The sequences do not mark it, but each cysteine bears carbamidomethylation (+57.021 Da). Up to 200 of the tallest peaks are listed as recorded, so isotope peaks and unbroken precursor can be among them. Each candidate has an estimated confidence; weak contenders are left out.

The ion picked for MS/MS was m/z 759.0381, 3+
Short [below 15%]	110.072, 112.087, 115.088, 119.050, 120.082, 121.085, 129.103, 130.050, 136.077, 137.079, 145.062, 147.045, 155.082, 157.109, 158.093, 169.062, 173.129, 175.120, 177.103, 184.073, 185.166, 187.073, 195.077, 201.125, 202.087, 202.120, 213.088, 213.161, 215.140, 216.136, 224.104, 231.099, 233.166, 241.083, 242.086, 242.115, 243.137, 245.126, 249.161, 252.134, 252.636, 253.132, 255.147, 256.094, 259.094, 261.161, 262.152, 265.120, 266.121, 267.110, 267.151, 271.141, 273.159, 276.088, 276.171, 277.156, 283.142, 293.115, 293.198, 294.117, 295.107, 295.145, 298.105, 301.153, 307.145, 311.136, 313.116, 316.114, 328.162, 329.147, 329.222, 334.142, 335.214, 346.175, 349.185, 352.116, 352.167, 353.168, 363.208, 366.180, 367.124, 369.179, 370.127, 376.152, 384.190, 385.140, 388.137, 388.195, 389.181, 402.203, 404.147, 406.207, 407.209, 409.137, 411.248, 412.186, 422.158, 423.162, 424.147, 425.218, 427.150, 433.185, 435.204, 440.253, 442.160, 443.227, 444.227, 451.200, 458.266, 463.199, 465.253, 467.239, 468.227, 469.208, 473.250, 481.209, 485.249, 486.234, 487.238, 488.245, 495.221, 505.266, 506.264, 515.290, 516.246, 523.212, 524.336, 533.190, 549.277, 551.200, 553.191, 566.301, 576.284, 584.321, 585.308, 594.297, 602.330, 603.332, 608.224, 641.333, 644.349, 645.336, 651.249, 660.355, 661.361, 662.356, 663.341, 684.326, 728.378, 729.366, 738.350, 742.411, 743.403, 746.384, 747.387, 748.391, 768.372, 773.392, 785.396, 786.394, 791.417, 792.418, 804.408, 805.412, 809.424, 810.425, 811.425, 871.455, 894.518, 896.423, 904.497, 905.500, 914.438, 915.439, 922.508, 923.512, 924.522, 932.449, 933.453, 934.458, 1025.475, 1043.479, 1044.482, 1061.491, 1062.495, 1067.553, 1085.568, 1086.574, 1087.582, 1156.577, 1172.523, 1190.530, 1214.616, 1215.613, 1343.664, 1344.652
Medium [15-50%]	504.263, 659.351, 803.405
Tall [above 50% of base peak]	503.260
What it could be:
#1 KSLEGFFIYEEEGSGVPGSSR: very high, 99%
Chemical formula: C101H151N25O35
Calculated monoisotopic mass: 2274.0804 Da
Matched intensity: 84%
Protein: Raftlin-2 (RFTN2, Q52LD8)
Location: 315-335
Species: Homo sapiens
Observed mass: 2274.092 Da
Order not shown by the fragments: K1-S2
Explained peaks:
* 175.120 = y1
* 262.152 = y2
* 349.185 = y3
* 406.207 = y4
* 503.260 = y5
* 252.134 = y5++
* 602.330 = y6
* 659.351 = y7
* 746.384 = y8
* 803.405 = y9
* 402.203 = y9++
* 932.449 = y10
* 1061.491 = y11
* 1190.530 = y12
* 216.136 = b2
* 329.222 = b3
* 458.266 = b4
* 515.290 = b5
* 662.356 = b6
* 809.424 = b7
* 922.508 = b8
* 1085.568 = b9
* 1214.616 = b10
* 1343.664 = b11
* 157.109 = y1-H2O
* 158.093 = y1-NH3
* 245.126 = y2-NH3
* 388.195 = y4-H2O
* 389.181 = y4-NH3
* 485.249 = y5-H2O
* 486.234 = y5-NH3
* 584.321 = y6-H2O
* 585.308 = y6-NH3
* 728.378 = y8-H2O
* 785.396 = y9-H2O
* 914.438 = y10-H2O
* 1043.479 = y11-H2O
* 1172.523 = y12-H2O
* 440.253 = b4-H2O
* 644.349 = b6-H2O
* 791.417 = b7-H2O
* 904.497 = b8-H2O
* 1067.553 = b9-H2O
* 894.518 = a8
* 145.062 = int GS
* 155.082 = int PG
* 169.062 = int EG-H2O
* 173.129 = int SL-CO
* 187.073 = int EG
* 201.125 = int SL
* 215.140 = int LE-CO
* 224.104 = int PGS-H2O
* 231.099 = int EE-CO
* 233.166 = int FI-CO
* 241.083 = int EE-H2O
* 242.115 = int PGS
* 243.137 = int LE
* 249.161 = int IY-CO
* 259.094 = int EE
* 261.161 = int FI
* 265.120 = int YE-CO
* 267.151 = int FF-CO
* 277.156 = int IY
* 293.115 = int YE
* 295.145 = int FF
* 298.105 = int EEG-H2O
* 301.153 = int GSGV
* 316.114 = int EEG
* 329.147 = int PGSS
* 334.142 = int EGF
* 352.167 = int GFF
* 370.127 = int EEE-H2O
* 388.137 = int EEE
* 404.147 = int YEE-H2O
* 422.158 = int YEE
* 465.253 = int GFFI
* 481.209 = int EGFF
* 551.200 = int YEEE
* 112.087 = imm. R-NH3
* 120.082 = imm. F
* 136.077 = imm. Y
* 121.085 = imm. F isotope
* 137.079 = imm. Y isotope
* 242.086 = int EE-H2O isotope
* 252.636 = y5++ isotope
* 266.121 = int YE-CO isotope
* 294.117 = int YE isotope
* 353.168 = int GFF isotope
* 407.209 = y4 isotope
* 423.162 = int YEE isotope
* 487.238 = y5-NH3 isotope
* 488.245 = y5-NH3 2nd isotope
* 504.263 = y5 isotope
* 505.266 = y5 2nd isotope
* 603.332 = y6 isotope
* 660.355 = y7 isotope
* 661.361 = y7 2nd isotope
* 747.387 = y8 isotope
* 748.391 = y8 2nd isotope
* 786.394 = y9-H2O isotope
* 792.418 = b7-H2O isotope
* 804.408 = y9 isotope
* 805.412 = y9 2nd isotope
* 810.425 = b7 isotope
* 811.425 = b7 2nd isotope
* 905.500 = b8-H2O isotope
* 915.439 = y10-H2O isotope
* 923.512 = b8 isotope
* 924.522 = b8 2nd isotope
* 933.453 = y10 isotope
* 934.458 = y10 2nd isotope
* 1044.482 = y11-H2O isotope
* 1062.495 = y11 isotope
* 1086.574 = b9 isotope
* 1087.582 = b9 2nd isotope
* 1215.613 = b10 isotope

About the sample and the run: The sample under study is from Homo sapiens. The spectra were recorded with HCD fragmentation.